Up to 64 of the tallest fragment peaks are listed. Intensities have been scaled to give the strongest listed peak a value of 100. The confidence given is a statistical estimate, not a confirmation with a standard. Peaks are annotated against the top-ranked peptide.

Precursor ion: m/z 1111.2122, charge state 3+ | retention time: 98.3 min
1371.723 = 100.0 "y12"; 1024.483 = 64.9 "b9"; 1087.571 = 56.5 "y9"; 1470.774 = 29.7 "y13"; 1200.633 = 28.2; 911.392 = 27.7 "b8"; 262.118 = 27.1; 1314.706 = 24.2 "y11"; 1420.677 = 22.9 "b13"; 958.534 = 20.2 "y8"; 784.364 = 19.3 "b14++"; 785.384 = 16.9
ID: ILDGEMDHIPEVAFYMVGNIEEVVQKAER (probable)
Modified residues: none | Chemical formula: C147H231N37O47S2 | Precursor mass error: -3.5 ppm | Bonds covered: 9 of 28 | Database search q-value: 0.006 | Source protein: ATP synthase subunit beta (DPMN_063231, A0A9D4HJY7) | Position in protein: 489-517

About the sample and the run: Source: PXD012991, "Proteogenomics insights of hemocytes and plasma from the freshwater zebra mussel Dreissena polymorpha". Biological source: Dreissena polymorpha. The digest was prepared with trypsin. Analysis was carried out on Q Exactive.